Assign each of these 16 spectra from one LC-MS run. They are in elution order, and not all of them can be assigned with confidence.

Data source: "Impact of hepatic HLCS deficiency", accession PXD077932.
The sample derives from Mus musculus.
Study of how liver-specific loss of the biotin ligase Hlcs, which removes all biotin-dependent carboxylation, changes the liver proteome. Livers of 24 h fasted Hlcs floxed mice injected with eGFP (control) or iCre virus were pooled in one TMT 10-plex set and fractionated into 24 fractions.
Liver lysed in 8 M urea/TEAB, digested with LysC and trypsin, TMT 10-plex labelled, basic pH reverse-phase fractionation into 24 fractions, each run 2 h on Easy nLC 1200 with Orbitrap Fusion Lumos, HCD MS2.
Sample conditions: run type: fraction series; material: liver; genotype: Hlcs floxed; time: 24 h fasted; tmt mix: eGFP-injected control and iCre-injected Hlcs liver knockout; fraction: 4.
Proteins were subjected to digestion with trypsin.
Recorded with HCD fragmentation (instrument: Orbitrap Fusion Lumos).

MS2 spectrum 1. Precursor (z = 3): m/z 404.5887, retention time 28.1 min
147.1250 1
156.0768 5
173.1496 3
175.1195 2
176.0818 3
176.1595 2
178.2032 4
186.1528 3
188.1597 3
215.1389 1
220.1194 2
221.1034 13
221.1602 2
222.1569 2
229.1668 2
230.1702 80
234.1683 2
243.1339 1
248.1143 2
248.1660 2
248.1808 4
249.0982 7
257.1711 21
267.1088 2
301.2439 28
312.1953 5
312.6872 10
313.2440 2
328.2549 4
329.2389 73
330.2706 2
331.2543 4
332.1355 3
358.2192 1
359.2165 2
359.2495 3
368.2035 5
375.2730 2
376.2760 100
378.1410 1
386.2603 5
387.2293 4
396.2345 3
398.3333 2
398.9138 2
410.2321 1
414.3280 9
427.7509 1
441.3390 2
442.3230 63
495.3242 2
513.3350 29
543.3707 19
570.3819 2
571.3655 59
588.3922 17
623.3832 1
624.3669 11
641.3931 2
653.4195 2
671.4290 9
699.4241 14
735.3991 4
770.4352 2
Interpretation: unknown

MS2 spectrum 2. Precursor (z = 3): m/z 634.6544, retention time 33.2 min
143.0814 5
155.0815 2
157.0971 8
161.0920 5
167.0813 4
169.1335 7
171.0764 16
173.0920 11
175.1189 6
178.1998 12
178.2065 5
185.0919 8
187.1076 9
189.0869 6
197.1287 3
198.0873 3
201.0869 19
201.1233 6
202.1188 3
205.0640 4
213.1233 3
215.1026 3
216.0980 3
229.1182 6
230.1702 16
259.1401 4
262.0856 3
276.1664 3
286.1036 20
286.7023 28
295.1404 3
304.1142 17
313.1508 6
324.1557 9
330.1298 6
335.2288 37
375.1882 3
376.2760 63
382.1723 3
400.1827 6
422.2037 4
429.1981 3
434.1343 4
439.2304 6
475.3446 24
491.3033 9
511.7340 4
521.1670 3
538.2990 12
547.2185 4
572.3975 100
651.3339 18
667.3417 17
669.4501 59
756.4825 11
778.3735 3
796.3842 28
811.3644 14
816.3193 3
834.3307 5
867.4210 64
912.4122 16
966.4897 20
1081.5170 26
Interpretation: AELGM[Oxidation]NDSPSQSPPVK[TMT6plex] (confidence 90%)
Peak annotations: 157.0971 int(SP-28); 167.0813 int(SP-18); 169.1335 int(PV-28); 173.0920 a2; 185.0919 int(SP); 197.1287 int(PV); 198.0873 int(SQ-18); 201.0869 b2; 205.0640 int(GM[Oxidation]); 216.0980 int(SQ); 230.1702 whole tag; 262.0856 int(M[Oxidation]N); 286.7023 y3^2; 295.1404 int(PSQ-18); 313.1508 int(PSQ); 335.2288 y4^2; 376.2760 y1; 400.1827 int(SPSQ); 434.1343 int(GM[Oxidation]ND); 475.3446 y2; 572.3975 y3; 669.4501 y4; 756.4825 y5; 816.3193 b8-18; 834.3307 b8

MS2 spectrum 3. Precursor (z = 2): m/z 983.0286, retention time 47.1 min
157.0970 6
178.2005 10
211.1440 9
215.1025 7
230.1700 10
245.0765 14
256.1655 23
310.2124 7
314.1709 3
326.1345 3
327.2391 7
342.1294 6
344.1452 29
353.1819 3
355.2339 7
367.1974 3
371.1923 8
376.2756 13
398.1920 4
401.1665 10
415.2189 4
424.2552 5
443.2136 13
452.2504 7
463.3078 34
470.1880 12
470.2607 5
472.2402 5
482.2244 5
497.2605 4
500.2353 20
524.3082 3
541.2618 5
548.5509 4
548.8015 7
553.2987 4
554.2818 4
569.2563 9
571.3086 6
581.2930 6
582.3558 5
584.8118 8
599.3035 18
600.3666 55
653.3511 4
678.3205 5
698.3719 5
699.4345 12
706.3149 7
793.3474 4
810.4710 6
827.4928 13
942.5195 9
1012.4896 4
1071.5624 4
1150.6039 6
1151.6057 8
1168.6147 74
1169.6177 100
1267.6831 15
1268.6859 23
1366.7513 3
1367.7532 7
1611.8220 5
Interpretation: VGVVDEVVPEDQVHSK[TMT6plex] (confidence 99%)
Peak annotations: 157.0970 b2; 215.1025 int(VD); 230.1700 whole tag; 245.0765 int(DE); 256.1655 b3; 314.1709 int(VVD); 326.1345 int(VDE-18); 327.2391 a4; 342.1294 int(PED); 344.1452 int(VDE); 355.2339 b4; 371.1923 int(GVVD); 376.2756 y1; 443.2136 int(VVDE); 452.2504 b5-18; 463.3078 y2; 470.1880 int(PEDQ); 470.2607 b5; 569.2563 int(PEDQV); 571.3086 a6; 581.2930 b6-18; 582.3558 y3-18; 584.8118 y8^2; 599.3035 b6; 600.3666 y3; 698.3719 b7; 699.4345 y4; 706.3149 int(PEDQVH); 810.4710 y5-17; 827.4928 y5; 942.5195 y6; 1071.5624 y7; 1150.6039 y8-18; 1151.6057 y8-18 isotope; 1168.6147 y8; 1169.6177 y8 isotope; 1267.6831 y9; 1366.7513 y10

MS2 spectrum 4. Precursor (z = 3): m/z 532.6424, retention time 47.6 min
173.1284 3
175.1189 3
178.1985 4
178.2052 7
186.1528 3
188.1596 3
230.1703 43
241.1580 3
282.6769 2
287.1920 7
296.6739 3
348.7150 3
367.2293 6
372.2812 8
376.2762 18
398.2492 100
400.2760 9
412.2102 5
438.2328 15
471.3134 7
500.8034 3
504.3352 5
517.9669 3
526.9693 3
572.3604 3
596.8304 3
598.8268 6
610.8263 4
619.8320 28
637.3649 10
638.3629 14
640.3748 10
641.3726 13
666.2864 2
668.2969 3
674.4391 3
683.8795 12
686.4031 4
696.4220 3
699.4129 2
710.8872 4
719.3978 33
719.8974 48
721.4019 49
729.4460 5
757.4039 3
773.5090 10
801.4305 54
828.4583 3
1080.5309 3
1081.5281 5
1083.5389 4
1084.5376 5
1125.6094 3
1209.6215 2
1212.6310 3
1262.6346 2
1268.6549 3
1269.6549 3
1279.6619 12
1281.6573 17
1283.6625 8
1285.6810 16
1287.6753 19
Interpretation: unidentified

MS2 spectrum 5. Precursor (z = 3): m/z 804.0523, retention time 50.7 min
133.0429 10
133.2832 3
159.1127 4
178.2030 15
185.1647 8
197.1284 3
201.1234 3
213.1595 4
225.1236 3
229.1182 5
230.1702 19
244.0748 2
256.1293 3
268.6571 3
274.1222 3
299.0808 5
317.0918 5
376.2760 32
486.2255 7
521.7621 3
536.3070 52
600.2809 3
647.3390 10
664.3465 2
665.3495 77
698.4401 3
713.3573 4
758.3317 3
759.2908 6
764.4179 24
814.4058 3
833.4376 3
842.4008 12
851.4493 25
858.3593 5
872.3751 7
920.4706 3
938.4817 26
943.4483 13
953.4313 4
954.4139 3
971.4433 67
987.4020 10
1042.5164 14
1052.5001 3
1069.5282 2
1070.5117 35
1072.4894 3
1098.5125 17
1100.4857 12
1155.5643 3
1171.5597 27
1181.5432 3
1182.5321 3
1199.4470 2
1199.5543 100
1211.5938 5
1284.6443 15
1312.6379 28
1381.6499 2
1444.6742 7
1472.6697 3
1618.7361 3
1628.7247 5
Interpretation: VLNDRDEEVELC[Carbamidomethyl]SSVEC[Carbamidomethyl]K[TMT6plex] (confidence 99%)
Peak annotations: 133.0429 imm(C(cam)); 185.1647 a2; 201.1234 int(EV-28); 213.1595 b2; 229.1182 int(EV); 230.1702 whole tag; 268.6571 y2^2; 274.1222 int(LC[Carbamidomethyl]); 376.2760 y1; 486.2255 b8^2; 536.3070 y2; 600.2809 b10^2; 647.3390 y3-18; 665.3495 y3; 713.3573 b6; 764.4179 y4; 814.4058 a7; 833.4376 y5-18; 842.4008 b7; 851.4493 y5; 920.4706 y6-18; 938.4817 y6; 943.4483 a8; 953.4313 b8-18; 954.4139 b8-17; 971.4433 b8; 1042.5164 a9; 1052.5001 b9-18; 1070.5117 b9; 1098.5125 y7; 1171.5597 a10; 1181.5432 b10-18; 1182.5321 b10-17; 1199.5543 b10; 1211.5938 y8; 1284.6443 a11; 1312.6379 b11; 1444.6742 a12; 1472.6697 b12; 1628.7247 b14-18

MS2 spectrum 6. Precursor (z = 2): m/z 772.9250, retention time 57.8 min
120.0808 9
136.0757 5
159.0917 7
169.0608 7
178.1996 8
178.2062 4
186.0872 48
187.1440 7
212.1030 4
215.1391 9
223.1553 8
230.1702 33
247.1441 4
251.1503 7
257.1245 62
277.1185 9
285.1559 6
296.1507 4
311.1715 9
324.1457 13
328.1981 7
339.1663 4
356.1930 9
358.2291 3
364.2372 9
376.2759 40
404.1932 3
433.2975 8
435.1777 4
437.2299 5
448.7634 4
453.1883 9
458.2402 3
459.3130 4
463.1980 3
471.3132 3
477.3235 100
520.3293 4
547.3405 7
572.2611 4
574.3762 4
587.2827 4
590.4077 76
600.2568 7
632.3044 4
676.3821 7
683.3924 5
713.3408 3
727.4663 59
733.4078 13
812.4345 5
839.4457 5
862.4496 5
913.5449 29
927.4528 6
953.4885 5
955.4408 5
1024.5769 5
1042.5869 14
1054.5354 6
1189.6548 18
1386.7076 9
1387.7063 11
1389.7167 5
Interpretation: ANAVFEWHITK[TMT6plex] (confidence 99%)
Peak annotations: 120.0808 imm(F); 159.0917 imm(W); 169.0608 b2-17; 186.0872 b2; 187.1440 int(IT-28); 215.1391 int(IT); 223.1553 int(HI-28); 230.1702 whole tag; 247.1441 int(VF); 251.1503 int(HI); 257.1245 b3; 277.1185 int(FE); 285.1559 int(NAV); 296.1507 int(WH-28); 324.1457 int(WH); 328.1981 a4; 339.1663 b4-17; 356.1930 b4; 376.2759 y1; 435.1777 int(EWH-18); 437.2299 int(WHI); 448.7634 y5-17^2; 453.1883 int(EWH); 459.3130 y2-18; 463.1980 int(FEW); 477.3235 y2; 590.4077 y3; 600.2568 int(FEWH); 632.3044 b6; 727.4663 y4; 913.5449 y5; 927.4528 a8; 955.4408 b8; 1024.5769 y6-18; 1042.5869 y6; 1189.6548 y7

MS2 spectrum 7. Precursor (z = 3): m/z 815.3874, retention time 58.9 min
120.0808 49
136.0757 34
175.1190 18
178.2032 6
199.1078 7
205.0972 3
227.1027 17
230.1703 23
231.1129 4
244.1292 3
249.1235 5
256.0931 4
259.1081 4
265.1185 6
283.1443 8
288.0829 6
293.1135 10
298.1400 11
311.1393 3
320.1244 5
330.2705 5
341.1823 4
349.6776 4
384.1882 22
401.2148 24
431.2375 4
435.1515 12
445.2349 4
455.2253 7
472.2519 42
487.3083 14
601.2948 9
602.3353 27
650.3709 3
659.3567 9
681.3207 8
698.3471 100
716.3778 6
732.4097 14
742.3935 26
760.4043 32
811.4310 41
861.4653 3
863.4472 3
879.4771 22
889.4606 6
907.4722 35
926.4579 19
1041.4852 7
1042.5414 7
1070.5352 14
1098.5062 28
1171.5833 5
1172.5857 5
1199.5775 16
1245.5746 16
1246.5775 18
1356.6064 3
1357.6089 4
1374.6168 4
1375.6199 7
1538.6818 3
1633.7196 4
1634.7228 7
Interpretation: K[TMT6plex]EDGTFYEFGDDIPEAPER (confidence 98%)
Peak annotations: 120.0808 imm(F); 136.0757 imm(Y); 175.1190 y1; 199.1078 int(PE-28); 205.0972 int(FG); 227.1027 int(PE); 230.1703 whole tag; 231.1129 int(TF-18); 249.1235 int(TF); 265.1185 int(YE-28); 283.1443 int(FY-28); 288.0829 int(GDD); 293.1135 int(YE); 298.1400 int(PEA); 311.1393 int(FY); 320.1244 int(FGD); 330.2705 a1; 349.6776 y6^2; 384.1882 y3-17; 401.2148 y3; 435.1515 int(FGDD); 445.2349 b6-18^2; 455.2253 y4-17; 472.2519 y4; 487.3083 b2; 601.2948 y5; 602.3353 b3; 659.3567 b4; 681.3207 y6-17; 698.3471 y6; 732.4097 a5; 742.3935 b5-18; 760.4043 b5; 811.4310 y7; 879.4771 a6; 889.4606 b6-18; 907.4722 b6; 926.4579 y8; 1041.4852 y9; 1042.5414 a7; 1070.5352 b7; 1098.5062 y10; 1171.5833 a8; 1172.5857 a8 isotope; 1199.5775 b8; 1245.5746 y11; 1246.5775 y11 isotope; 1356.6064 y12-18; 1357.6089 y12-18 isotope; 1374.6168 y12; 1633.7196 b12; 1634.7228 b12 isotope

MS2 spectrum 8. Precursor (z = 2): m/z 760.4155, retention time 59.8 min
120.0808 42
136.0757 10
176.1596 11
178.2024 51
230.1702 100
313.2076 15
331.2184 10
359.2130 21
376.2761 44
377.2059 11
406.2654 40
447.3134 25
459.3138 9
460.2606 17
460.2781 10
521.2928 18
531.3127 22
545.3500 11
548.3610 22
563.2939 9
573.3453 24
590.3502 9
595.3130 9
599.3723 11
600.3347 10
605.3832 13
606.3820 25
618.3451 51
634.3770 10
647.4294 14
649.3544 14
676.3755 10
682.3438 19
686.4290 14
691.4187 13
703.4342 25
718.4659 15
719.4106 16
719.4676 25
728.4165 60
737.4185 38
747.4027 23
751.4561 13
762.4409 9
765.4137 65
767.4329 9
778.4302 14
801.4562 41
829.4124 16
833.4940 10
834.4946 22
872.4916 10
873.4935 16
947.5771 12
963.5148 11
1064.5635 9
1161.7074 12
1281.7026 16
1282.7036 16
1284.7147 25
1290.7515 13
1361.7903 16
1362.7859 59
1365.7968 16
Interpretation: [TMT6plex]-M[Oxidation]FASFP[Oxidation]TTK[TMT6plex] (confidence 40%) or other (confidence 60%)
Peak annotations: 120.0808 imm(F); 230.1702 whole tag; 376.2761 y1; 377.2059 b1; 459.3138 y2-18; 460.2781 b2-64; 531.3127 b3-64; 595.3130 b3; 618.3451 b4-64; 682.3438 b4; 691.4187 y4; 728.4165 prec-64^2; 765.4137 b5-64; 829.4124 b5

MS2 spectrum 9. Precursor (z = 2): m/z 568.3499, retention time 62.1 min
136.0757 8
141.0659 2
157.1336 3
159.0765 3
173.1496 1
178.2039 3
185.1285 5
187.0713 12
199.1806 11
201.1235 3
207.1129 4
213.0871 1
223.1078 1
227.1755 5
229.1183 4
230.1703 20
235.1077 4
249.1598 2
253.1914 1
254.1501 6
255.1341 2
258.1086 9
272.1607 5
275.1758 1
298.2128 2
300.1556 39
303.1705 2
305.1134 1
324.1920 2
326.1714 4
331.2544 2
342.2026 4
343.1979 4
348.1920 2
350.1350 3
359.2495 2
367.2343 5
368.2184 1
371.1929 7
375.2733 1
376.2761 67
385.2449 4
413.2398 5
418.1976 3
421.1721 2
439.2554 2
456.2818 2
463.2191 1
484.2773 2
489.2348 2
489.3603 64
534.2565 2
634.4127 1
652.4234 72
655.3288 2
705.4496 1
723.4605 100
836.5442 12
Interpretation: ADLIAYLK[TMT6plex] (confidence 99%)
Peak annotations: 136.0757 imm(Y); 157.1336 int(IA-28); 159.0765 a2; 185.1285 int(IA); 187.0713 b2; 199.1806 int(LI-28); 201.1235 int(DL-28); 207.1129 int(AY-28); 227.1755 int(LI); 229.1183 int(DL); 230.1703 whole tag; 235.1077 int(AY); 272.1607 a3; 298.2128 int(LIA); 300.1556 b3; 342.2026 int(DLI); 348.1920 int(IAY); 359.2495 y1-17; 376.2761 y1; 385.2449 a4; 413.2398 b4; 456.2818 a5; 484.2773 b5; 489.3603 y2; 634.4127 y3-18; 652.4234 y3; 705.4496 y4-18; 723.4605 y4; 836.5442 y5

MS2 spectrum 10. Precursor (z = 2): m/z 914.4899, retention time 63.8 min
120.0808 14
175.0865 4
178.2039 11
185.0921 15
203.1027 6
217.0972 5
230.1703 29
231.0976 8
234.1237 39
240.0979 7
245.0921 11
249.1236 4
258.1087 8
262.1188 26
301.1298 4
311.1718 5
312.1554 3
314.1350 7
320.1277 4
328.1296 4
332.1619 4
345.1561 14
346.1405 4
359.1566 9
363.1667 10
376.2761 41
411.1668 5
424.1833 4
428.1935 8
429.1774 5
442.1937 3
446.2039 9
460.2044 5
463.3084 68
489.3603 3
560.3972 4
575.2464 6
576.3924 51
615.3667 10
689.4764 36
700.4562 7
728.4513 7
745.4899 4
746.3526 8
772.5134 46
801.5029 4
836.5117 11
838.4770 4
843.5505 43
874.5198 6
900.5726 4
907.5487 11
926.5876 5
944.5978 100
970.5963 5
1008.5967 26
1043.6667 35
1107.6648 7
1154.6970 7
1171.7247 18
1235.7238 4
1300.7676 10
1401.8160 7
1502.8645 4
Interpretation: NFTTEQVTAM[Oxidation]LLSK[TMT6plex] (confidence 99%)
Peak annotations: 120.0808 imm(F); 185.0921 int(TT-18); 203.1027 int(TT); 230.1703 whole tag; 231.0976 int(TE); 234.1237 a2; 240.0979 int(EQ-18); 245.0921 b2-17; 249.1236 int(FT); 258.1087 int(EQ); 262.1188 b2; 320.1277 int(TAM[Oxidation]); 332.1619 int(AM[Oxidation]L); 345.1561 b3-18; 346.1405 b3-17; 359.1566 int(TEQ); 363.1667 b3; 376.2761 y1; 446.2039 b4-18; 460.2044 int(TTEQ); 463.3084 y2; 575.2464 b5-18; 576.3924 y3; 689.4764 y4; 772.5134 y5-64; 836.5117 y5; 843.5505 y6-64; 907.5487 y6; 944.5978 y7-64; 1008.5967 y7; 1043.6667 y8-64; 1107.6648 y8; 1171.7247 y9-64; 1235.7238 y9; 1300.7676 y10-64; 1401.8160 y11-64; 1502.8645 y12-64

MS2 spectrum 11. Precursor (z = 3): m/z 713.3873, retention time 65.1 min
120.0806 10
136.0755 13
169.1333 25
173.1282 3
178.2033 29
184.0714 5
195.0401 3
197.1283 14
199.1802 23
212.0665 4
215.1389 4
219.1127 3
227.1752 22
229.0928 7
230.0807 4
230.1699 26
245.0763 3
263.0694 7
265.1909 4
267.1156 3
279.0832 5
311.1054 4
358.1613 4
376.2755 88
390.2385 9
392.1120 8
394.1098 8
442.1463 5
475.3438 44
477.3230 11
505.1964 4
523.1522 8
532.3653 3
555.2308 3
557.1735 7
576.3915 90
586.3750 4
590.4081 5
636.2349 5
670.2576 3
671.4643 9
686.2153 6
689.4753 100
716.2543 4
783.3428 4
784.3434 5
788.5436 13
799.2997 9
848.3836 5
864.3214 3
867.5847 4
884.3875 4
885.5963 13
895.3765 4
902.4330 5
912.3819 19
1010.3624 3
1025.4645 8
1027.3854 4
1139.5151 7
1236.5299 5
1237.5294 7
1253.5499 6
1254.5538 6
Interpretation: ILYMM[Oxidation]DEINNPVLTVK[TMT6plex] (confidence 55%) or ILYM[Oxidation]MDEINNPVLTVK[TMT6plex] (confidence 40%)
The site of the modification is ambiguous.
Peak annotations under the best match: 136.0755 imm(Y); 169.1333 int(PV-28); 197.1283 int(PV); 199.1802 a2; 215.1389 int(LT); 227.1752 b2; 229.0928 int(NN); 230.1699 whole tag; 245.0763 int(DE); 263.0694 int(M[Oxidation]D); 279.0832 int(MM[Oxidation]); 358.1613 int(DEI); 376.2755 y1; 390.2385 b3; 392.1120 int(M[Oxidation]DE); 394.1098 int(MM[Oxidation]D); 442.1463 int(YMM[Oxidation]); 475.3438 y2; 505.1964 int(M[Oxidation]DEI); 523.1522 int(MM[Oxidation]DE); 555.2308 int(LYMM[Oxidation]); 557.1735 int(YMM[Oxidation]D); 576.3915 y3; 671.4643 y4-18; 689.4753 y4; 783.3428 b6; 788.5436 y5; 848.3836 b7-64; 867.5847 y6-18; 884.3875 a7; 885.5963 y6; 912.3819 b7; 1025.4645 b8; 1139.5151 b9; 1236.5299 b10-17; 1237.5294 b10-17 isotope; 1253.5499 b10; 1254.5538 b10 isotope

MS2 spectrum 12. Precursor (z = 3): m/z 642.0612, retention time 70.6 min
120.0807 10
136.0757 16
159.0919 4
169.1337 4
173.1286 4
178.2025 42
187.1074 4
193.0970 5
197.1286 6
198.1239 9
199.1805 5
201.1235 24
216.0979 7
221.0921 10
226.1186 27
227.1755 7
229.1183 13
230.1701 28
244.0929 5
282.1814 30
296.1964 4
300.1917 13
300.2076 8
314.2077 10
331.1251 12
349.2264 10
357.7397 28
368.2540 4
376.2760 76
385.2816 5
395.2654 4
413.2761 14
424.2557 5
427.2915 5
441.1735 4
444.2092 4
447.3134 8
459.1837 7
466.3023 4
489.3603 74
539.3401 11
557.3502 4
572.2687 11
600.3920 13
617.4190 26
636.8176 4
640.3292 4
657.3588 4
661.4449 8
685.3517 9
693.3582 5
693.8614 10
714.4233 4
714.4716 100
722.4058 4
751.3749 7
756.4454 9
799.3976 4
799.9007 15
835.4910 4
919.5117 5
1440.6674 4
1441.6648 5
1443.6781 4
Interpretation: VSILIGASQDLIPQLK[TMT6plex] (confidence 90%)
Peak annotations: 173.1286 int(SI-28); 187.1074 b2; 198.1239 int(PQ-28); 199.1805 int(IL-28); 201.1235 int(SI); 216.0979 int(SQ); 226.1186 int(PQ); 227.1755 int(IL); 229.1183 int(DL); 230.1701 whole tag; 244.0929 int(QD); 282.1814 b3-18; 296.1964 int(SIL-18); 300.1917 b3; 314.2077 int(SIL); 331.1251 int(SQD); 349.2264 y4-17^2; 357.7397 y4^2; 376.2760 y1; 385.2816 a4; 395.2654 b4-18; 413.2761 b4; 427.2915 int(SILI); 444.2092 int(SQDL); 489.3603 y2; 600.3920 y3-17; 617.4190 y3; 714.4716 y4

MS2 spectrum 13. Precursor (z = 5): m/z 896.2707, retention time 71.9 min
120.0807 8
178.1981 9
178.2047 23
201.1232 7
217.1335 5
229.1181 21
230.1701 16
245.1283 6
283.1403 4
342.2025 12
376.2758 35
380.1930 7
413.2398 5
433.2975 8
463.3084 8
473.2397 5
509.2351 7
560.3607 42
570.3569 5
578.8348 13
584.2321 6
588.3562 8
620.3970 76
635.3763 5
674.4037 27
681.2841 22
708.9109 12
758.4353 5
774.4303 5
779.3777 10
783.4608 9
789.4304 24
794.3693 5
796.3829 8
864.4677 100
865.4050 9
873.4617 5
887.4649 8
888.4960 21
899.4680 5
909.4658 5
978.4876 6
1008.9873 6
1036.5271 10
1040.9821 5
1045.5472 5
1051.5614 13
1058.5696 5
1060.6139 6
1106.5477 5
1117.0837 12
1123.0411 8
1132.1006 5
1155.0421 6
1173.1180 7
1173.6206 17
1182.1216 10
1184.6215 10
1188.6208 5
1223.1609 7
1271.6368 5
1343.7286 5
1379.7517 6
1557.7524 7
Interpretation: ILDENGATLPPGQEGDIALQVLPERPFGLFTHYVDNPSK[TMT6plex] (confidence 90%)
Peak annotations: 120.0807 imm(F); 230.1701 whole tag; 283.1403 int(PGQ); 342.2025 b3; 376.2758 y1; 380.1930 int(PPGQ); 413.2398 int(DIAL); 463.3084 y2; 509.2351 int(PPGQE); 560.3607 y3; 584.2321 int(PGQEGD); 674.4037 y4; 789.4304 y5; 796.3829 b8-18; 888.4960 y6; 909.4658 b9-18; 1051.5614 y7; 1117.0837 y17^2; 1173.6206 y18^2; 1188.6208 y8; 1223.1609 y19^2; 1343.7286 y21^2

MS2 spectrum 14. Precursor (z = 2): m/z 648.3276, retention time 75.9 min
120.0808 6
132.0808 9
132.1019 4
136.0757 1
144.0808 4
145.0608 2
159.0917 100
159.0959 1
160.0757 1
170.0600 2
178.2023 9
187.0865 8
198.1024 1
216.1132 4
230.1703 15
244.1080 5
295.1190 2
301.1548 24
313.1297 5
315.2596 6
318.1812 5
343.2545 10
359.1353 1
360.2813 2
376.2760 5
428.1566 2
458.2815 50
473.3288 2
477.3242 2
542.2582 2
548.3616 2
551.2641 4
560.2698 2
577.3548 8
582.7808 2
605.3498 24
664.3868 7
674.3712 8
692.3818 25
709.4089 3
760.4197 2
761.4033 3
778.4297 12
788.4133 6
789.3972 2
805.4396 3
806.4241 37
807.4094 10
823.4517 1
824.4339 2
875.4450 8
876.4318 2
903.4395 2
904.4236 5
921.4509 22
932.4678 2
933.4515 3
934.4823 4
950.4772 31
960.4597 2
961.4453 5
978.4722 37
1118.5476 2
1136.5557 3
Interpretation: [TMT6plex]-LDFSNN[Deamidated]GWL (confidence 98%)
Peak annotations: 120.0808 imm(F); 132.1019 y1; 159.0917 imm(W); 216.1132 int(GW-28); 230.1703 whole tag; 244.1080 int(GW); 315.2596 a1; 318.1812 y2; 343.2545 b1; 359.1353 int(N[Deamidated]GW); 458.2815 b2; 577.3548 a3; 605.3498 b3; 664.3868 a4; 674.3712 b4-18; 692.3818 b4; 778.4297 a5; 788.4133 b5-18; 789.3972 b5-17; 806.4241 b5; 903.4395 b6-18; 904.4236 b6-17; 921.4509 b6; 950.4772 a7; 960.4597 b7-18; 961.4453 b7-17; 978.4722 b7

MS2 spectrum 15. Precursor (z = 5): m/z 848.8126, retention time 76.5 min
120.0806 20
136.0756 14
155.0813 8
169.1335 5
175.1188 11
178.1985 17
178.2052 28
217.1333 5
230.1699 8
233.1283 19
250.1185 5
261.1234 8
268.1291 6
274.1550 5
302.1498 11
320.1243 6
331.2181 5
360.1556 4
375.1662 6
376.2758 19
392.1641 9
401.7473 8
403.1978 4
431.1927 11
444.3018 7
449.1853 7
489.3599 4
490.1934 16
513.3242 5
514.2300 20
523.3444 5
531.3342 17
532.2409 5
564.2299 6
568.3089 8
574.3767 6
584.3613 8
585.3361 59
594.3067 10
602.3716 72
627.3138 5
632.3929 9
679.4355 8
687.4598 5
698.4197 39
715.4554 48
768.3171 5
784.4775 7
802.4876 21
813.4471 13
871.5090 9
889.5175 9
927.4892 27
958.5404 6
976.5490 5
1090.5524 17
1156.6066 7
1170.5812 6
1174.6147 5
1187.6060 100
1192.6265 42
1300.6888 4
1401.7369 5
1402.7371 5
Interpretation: [TMT6plex]-TLSAISSSTDPTSYDGFGPFM[Oxidation]PGFETIPYNDLPALER picked at isotope +1 (confidence 60%) or [TMT6plex]-TLSAISSSTDPTSYDGFGPFMP[Oxidation]GFETIPYNDLPALER picked at isotope +1 (confidence 30%)
The site of the modification is ambiguous.
Peak annotations under the best match: 120.0806 imm(F); 136.0756 imm(Y); 155.0813 int(GP); 175.1188 y1; 230.1699 whole tag; 233.1283 int(PY-28); 261.1234 int(PY); 302.1498 int(FGP); 320.1243 int(DGF); 331.2181 b1; 375.1662 int(PYN); 392.1641 int(PFM[Oxidation]); 431.1927 int(PGFE); 444.3018 b2; 449.1853 int(GPFM[Oxidation]); 490.1934 int(PYND); 513.3242 b3-18; 531.3342 b3; 532.2409 int(PGFET); 564.2299 int(PTSYD); 568.3089 y5-17; 574.3767 a4; 584.3613 b4-18; 585.3361 y5; 594.3067 y10^2; 602.3716 b4; 687.4598 a5; 698.4197 y6; 715.4554 b5; 784.4775 b6-18; 802.4876 b6; 813.4471 y7; 871.5090 b7-18; 889.5175 b7; 927.4892 y8; 958.5404 b8-18; 976.5490 b8; 1090.5524 y9; 1170.5812 y10-17; 1174.6147 b10-18; 1187.6060 y10; 1192.6265 b10; 1300.6888 y11; 1401.7369 y12; 1402.7371 y12 isotope

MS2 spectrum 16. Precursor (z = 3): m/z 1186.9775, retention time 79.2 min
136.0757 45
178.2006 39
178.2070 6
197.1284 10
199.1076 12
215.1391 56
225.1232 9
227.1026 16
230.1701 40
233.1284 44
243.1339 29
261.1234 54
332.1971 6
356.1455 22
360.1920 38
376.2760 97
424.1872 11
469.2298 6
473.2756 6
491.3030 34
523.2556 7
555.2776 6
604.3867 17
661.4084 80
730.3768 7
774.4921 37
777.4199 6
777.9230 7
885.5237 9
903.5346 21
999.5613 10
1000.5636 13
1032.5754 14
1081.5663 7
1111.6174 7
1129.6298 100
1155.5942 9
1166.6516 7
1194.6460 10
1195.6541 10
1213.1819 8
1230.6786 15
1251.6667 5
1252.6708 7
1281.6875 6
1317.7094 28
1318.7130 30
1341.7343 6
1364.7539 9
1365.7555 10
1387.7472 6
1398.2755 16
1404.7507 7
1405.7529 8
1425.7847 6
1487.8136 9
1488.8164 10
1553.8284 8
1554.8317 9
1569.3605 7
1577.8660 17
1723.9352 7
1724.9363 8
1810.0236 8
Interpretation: EIYPYVIQELRPTLNELGISTPEELGLDK[TMT6plex] (confidence 90%)
Peak annotations: 136.0757 imm(Y); 199.1076 int(PT); 215.1391 a2; 225.1232 b2-18; 227.1026 int(PE); 230.1701 whole tag; 233.1284 int(YP-28); 243.1339 b2; 261.1234 int(YP); 356.1455 int(PEE); 360.1920 int(PYV); 376.2760 y1; 424.1872 int(YPY); 469.2298 int(PEEL); 473.2756 int(PYVI); 491.3030 y2; 523.2556 int(YPYV); 555.2776 int(PTLNE); 604.3867 y3; 661.4084 y4; 730.3768 int(PYVIQE); 774.4921 y5; 885.5237 y6-18; 903.5346 y6; 1032.5754 y7; 1111.6174 y8-18; 1129.6298 y8; 1230.6786 y9; 1317.7094 y10; 1318.7130 y10 isotope; 1404.7507 b11; 1405.7529 b11 isotope; 1487.8136 y12; 1488.8164 y12 isotope